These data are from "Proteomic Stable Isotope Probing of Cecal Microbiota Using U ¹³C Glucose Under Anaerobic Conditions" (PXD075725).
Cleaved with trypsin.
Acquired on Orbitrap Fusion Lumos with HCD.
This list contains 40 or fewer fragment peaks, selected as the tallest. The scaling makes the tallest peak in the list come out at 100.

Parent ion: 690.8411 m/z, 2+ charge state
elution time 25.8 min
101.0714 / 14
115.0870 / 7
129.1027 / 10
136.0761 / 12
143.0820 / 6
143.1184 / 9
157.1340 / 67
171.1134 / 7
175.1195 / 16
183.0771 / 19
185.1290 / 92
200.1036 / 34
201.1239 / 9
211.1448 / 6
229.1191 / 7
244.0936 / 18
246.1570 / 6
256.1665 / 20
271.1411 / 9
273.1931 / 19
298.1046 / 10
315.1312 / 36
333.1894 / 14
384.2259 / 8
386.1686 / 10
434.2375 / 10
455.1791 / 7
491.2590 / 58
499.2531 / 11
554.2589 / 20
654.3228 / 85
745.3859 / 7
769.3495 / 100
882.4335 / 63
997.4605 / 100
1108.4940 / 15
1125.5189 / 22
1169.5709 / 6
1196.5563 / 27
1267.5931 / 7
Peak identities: 175.12 (y1 +R) | 246.16 (y2 +A) | 333.19 (y3 +S) | 434.24 (y4 +T) | 491.26 (y5 +G) | 654.32 (y6 +Y) | 769.35 (y7 +D) | 882.43 (y8 +L) | 997.46 (y9 +D) | 1125.52 (y10 +Q) | 1196.56 (y11 +A) | 1267.59 (y12 +A) | 185.13 (b2 +LA) | 256.17 (b3 +A) | 384.23 (b4 +Q) | 499.25 (b5 +D) | 1108.49 (y10-NH3) | 554.26 (y10-H2O(2+)) | 157.13 (a2) | 115.09 (internal AA-CO) | 143.08 (internal AA) | 200.10 (internal AQ) | 201.12 (internal DL-CO) | 229.12 (internal DL) | 244.09 (internal QD) | 271.14 (internal AAQ) | 315.13 (internal AQD) | 386.17 (internal AAQD) | 101.07 (immonium Q) | 136.08 (immonium Y)
Candidate: LAAQDLDYGTSAR
Chance of being right: 0.99
Alternative assignments: none
Calculated mass: 1379.6681 Da | Mass error: -0.3 ppm | Explained intensity: 90% | Cleavages seen: 12 of 12 | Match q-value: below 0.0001 | Precursor neutral mass: 1379.668 Da | Order not shown by the fragments: none